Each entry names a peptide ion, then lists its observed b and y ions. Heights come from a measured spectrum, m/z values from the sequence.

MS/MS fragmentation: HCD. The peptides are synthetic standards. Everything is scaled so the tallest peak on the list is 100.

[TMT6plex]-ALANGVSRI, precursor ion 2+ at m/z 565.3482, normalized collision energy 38
132.10	16	y1
288.20	7	y2
301.21	75	b1
375.24	7	y3
414.29	45	b2
474.30	2	y4
485.33	44	b3
499.80	100	b8²⁺
531.32	14	y5
599.37	24	b4
645.37	14	y6
656.39	86	b5
716.40	40	y7
755.46	48	b6
829.49	32	y8
842.49	18	b7

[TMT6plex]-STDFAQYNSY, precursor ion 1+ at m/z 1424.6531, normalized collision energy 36
317.20	10	b1
418.25	7	b2
533.28	100	b3
680.35	41	b4
751.38	32	b5
879.44	29	b6
1042.50	4	b7
1156.55	3	b8

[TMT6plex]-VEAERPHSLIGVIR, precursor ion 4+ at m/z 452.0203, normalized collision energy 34
175.12	17	y1
279.19	2	y5²⁺
288.20	12	y2
329.24	5	b1
350.20	22	b7³⁺
379.21	26	b8³⁺
387.27	8	y3
407.73	9	b5²⁺
416.90	2	b9³⁺
444.29	100	y4
456.26	10	b6²⁺
458.28	6	b2
524.79	41	b7²⁺
529.32	2	b3
557.38	40	y5
568.31	42	b8²⁺
624.85	20	b9²⁺
658.36	2	b4
670.46	4	y6
709.90	3	b11²⁺
757.49	1	y7

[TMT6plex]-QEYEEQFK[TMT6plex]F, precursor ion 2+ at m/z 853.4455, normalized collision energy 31
358.23	35	b1
487.27	40	b2
523.34	30	y2
650.33	25	b3
670.41	30	y3
770.91	100	b8²⁺
779.38	49	b4
798.47	34	y4
908.42	47	b5
927.51	36	y5
1036.48	53	b6
1056.56	26	y6
1183.55	39	b7
1219.62	49	y7
1348.66	46	y8